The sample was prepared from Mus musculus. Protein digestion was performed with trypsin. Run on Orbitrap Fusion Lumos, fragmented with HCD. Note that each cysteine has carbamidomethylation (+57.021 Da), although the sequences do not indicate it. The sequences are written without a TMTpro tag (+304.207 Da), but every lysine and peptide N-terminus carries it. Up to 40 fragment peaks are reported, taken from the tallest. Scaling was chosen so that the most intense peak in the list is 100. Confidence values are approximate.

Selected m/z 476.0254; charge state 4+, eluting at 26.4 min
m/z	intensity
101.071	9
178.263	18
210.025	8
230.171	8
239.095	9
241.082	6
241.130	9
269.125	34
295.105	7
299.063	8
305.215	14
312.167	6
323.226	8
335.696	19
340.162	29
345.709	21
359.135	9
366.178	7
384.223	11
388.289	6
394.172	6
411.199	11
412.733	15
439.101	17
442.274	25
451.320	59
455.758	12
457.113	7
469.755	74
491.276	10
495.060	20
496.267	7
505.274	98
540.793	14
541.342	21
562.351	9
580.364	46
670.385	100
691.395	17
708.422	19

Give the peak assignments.
451.320 = y1 | 580.364 = y2 | 708.422 = y3 | 442.274 = b1 | 541.342 = b2 | 670.385 = b3 | 335.696 = b3^2+ | 384.223 = b4^2+ | 412.733 = b5^2+ | 469.755 = b6^2+ | 505.274 = b7^2+ | 540.793 = b8^2+ | 562.351 = y2-18 | 691.395 = y3-17 | 345.709 = y3-18^2+ | 496.267 = b7-18^2+ | 269.125 = internal-PGN | 340.162 = internal-PGNA | 411.199 = internal-PGNAA | 101.071 = imm Q | 305.215 = intact tag

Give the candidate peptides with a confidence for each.
  HVEPGNAAIQEK: secure

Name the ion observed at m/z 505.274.
m/z 505.274 is identified as b7^2+, representing the first 7 residues (HVEPGNA), charge 2+.

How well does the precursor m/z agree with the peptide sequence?
The deviation from the calculated m/z of 476.0239 is +3.2 ppm.